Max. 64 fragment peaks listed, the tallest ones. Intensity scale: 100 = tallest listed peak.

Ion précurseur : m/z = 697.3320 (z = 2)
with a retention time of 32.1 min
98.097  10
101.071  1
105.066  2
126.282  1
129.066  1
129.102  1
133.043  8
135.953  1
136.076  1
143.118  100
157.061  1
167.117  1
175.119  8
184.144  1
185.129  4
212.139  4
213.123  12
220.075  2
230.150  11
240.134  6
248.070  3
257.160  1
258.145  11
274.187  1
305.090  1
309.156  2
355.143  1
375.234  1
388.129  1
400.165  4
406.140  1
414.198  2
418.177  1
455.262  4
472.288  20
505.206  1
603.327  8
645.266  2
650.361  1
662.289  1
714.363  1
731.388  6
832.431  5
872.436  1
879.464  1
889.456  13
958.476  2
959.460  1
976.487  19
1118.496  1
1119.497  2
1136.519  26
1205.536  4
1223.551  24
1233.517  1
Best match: (cam)-ISC(cam)SGTQMPTVR - more likely than not
Precursor neutral mass: 1392.649 Da
Explained peaks:
  101.07 imm Q
  133.04 imm C(cam)
  143.12 a1
  175.12 y1
  220.08 int SC(cam)-28
  230.15 a2
  240.13 b2-18
  248.07 int SC(cam)
  257.16 y2-17
  258.15 b2
  274.19 y2
  305.09 int C(cam)SG
  375.23 y3
  400.17 b3-18
  406.14 int C(cam)SGT
  418.18 b3
  455.26 y4-17
  472.29 y4
  505.21 b4
  603.33 y5
  645.27 b6-18
  714.36 y6-17
  731.39 y6
  832.43 y7
  872.44 y8-17
  889.46 y8
  958.48 y9-18
  959.46 y9-17
  976.49 y9
  1119.50 y10-17
  1136.52 y10
  1205.54 y11-18
  1223.55 y11

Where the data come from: The sample was taken from Sus scrofa domesticus. Protease used: trypsin. Mass spectrometer Q Exactive HF, fragmentation HCD.